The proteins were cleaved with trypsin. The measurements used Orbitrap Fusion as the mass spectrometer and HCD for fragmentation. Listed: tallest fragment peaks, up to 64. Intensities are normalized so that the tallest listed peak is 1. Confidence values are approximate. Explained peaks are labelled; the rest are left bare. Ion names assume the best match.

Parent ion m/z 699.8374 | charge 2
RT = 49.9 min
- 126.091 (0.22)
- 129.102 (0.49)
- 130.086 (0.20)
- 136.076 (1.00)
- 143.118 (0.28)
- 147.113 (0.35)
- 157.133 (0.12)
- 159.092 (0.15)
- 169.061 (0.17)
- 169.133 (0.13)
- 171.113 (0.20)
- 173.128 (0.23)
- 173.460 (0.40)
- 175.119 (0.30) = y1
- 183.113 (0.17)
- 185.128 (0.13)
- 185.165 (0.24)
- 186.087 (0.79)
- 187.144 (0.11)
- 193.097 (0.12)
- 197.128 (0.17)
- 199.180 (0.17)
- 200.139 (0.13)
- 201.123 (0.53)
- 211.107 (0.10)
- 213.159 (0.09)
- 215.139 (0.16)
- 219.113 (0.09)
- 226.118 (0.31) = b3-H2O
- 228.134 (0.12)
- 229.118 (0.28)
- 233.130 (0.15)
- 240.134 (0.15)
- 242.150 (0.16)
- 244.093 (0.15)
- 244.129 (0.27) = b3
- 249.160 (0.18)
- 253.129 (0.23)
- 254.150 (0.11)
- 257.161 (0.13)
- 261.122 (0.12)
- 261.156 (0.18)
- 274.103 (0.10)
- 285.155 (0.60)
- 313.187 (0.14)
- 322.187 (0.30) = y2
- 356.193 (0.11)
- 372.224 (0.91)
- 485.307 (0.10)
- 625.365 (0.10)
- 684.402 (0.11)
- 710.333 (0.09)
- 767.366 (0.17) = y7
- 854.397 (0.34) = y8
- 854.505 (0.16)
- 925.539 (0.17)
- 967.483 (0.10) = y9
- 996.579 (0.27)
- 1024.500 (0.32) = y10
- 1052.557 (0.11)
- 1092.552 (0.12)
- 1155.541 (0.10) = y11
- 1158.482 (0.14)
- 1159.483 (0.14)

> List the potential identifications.
SGVMGLSGVSSDFR - 99%

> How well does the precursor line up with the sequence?
The calculated value is m/z 699.8377, and the resulting error is -0.5 ppm.

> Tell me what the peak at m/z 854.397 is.
What appears at m/z 854.397 is y8, namely the last 8 residues (SGVSSDFR), charge 1+.

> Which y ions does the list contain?
y1, y2, y7, y8, y9, y10 and y11.

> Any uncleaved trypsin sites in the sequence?
No missed cleavages.